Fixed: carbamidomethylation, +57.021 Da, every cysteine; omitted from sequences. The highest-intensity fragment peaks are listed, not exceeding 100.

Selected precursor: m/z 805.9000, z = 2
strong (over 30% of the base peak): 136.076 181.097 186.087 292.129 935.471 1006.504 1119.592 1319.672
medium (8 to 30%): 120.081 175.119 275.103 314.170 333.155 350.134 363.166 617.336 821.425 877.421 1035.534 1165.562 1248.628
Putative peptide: YQAELANGFGNLASR - high
Modifications: none
Theoretical neutral mass: 1609.7849 Da
Share of listed intensity explained: 82%
Residues the ladder does not order: Y1-Q2, G8-F9, G10-S14
What each peak is: 120.081 (imm(F)); 136.076 (imm(Y)); 175.119 (y1); 186.087 (int. AN); 275.103 (b2-NH3); 292.129 (b2); 314.170 (int. AEL); 363.166 (b3); 617.336 (y6); 821.425 (y8); 935.471 (y9); 1006.504 (y10); 1119.592 (y11); 1248.628 (y12); 1319.672 (y13)

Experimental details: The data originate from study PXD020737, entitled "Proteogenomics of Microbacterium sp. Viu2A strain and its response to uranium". The sample is from Microbacterium sp. Digestion enzyme: trypsin. Measured on Q Exactive HF.